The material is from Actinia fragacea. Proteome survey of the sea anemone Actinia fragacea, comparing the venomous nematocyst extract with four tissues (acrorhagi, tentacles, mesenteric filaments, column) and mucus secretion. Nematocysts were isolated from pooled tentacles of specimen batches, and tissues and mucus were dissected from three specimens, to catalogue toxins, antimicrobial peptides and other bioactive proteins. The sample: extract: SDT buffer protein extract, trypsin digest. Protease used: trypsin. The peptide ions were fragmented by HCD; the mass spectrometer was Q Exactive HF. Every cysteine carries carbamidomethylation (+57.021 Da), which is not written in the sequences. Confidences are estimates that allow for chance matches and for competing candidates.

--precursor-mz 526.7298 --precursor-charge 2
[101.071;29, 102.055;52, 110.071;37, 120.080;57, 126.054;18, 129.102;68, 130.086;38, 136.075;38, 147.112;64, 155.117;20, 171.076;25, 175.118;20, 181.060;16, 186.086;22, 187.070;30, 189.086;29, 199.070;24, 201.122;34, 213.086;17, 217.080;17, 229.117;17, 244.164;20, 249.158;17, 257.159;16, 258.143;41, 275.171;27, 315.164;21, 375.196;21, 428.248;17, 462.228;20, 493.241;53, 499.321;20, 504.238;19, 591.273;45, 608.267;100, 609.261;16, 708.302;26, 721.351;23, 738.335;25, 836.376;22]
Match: ESDLDSMQK, probability 99%
Molecular formula: C41H69N11O19S; Calculated monoisotopic mass: 1051.4492 Da; Intensity explained: 54%; Bonds covered: 6 of 8; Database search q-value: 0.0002; Neutral mass: 1051.445 Da; Specificity: one end was not made by the enzyme
Annotation: y1 = 147.112 | y2 = 275.171 | y4 = 493.241 | y5 = 608.267 | y6 = 721.351 | y7 = 836.376 | b2 = 217.080 | y1-H2O = 129.102 | y1-NH3 = 130.086 | y2-H2O = 257.159 | y2-NH3 = 258.143 | b2-H2O = 199.070 | a1 = 102.055 | a2 = 189.086 | int. DL-CO = 201.122 | int. DL = 229.117 | imm. Q = 101.071